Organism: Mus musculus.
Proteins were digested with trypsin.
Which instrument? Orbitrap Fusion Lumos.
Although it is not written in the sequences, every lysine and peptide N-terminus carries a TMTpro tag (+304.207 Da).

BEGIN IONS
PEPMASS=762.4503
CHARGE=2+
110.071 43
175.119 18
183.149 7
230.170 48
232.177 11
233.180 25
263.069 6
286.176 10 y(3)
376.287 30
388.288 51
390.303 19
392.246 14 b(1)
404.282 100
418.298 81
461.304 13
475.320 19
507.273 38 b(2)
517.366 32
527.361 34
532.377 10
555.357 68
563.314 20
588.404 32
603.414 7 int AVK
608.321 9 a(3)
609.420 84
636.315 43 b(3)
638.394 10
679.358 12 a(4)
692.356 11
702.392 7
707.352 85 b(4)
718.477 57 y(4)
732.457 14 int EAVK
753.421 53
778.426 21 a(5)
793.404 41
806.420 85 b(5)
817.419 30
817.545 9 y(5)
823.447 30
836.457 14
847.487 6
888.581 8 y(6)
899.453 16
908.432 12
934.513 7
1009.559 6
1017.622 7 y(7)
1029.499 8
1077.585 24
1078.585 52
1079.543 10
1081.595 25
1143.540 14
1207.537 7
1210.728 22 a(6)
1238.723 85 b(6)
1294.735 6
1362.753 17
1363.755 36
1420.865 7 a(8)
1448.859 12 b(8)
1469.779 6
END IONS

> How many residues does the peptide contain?
The peptide is 9 residues long.

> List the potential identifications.
SDEAVKPLG - confident

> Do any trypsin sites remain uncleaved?
No, none.